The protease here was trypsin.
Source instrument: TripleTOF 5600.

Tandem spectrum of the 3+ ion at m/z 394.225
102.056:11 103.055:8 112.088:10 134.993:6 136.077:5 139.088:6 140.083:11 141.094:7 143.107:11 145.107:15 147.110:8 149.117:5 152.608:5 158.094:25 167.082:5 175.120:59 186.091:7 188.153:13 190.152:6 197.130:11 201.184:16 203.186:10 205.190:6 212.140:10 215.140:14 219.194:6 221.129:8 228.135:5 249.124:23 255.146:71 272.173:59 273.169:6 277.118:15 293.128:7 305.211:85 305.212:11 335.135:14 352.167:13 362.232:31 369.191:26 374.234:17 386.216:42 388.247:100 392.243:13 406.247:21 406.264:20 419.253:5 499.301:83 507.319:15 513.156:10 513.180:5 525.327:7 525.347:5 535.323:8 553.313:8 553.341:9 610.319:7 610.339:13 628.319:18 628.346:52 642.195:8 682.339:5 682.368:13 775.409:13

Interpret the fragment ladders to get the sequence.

The precursor has m/z 394.225 and charge 3+, which gives a neutral mass of 1179.653 Da.

Take water plus a proton (19.018) as the start and read the y series from the C-terminus:
y1 175.120: +156.102 = R
y2 272.173: +97.053 = P
y3 386.216: +114.043 = N
y4 499.301: +113.085 = L/I
y5 628.346: +129.045 = E
y6 775.409: +147.063 = F
From the final y ion to the whole peptide (MH+): 405.25 = T with the terminal +304.21

The b series is read from the N-terminus and starts from a proton (1.007):
b1 406.264: +405.257 = T with the terminal +304.21
b3 682.368: +276.104 = a gap that may be E + F (this step gives no order)

The matching peptide is [iTRAQ8plex]-TFEINPR; 1179.655 Da is its calculated mass. Caveat: nothing in these steps tells L from I.

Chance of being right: 0.99
Peak annotations: Imm-E = 102.056; Imm-R-NH3 = 112.088; y(1)-NH3 = 158.094; y(1) = 175.120; internal IN = 228.135; internal FE-CO = 249.124; y(2)-NH3 = 255.146; y(2) = 272.173; internal FE = 277.118; tag ion = 305.212; y(3)-NH3 = 369.191; y(3) = 386.216; b(1) = 406.264; y(4) = 499.301; b(2)-H2O = 535.323; y(5)-H2O = 610.339; y(5) = 628.346; b(3) = 682.368; y(6) = 775.409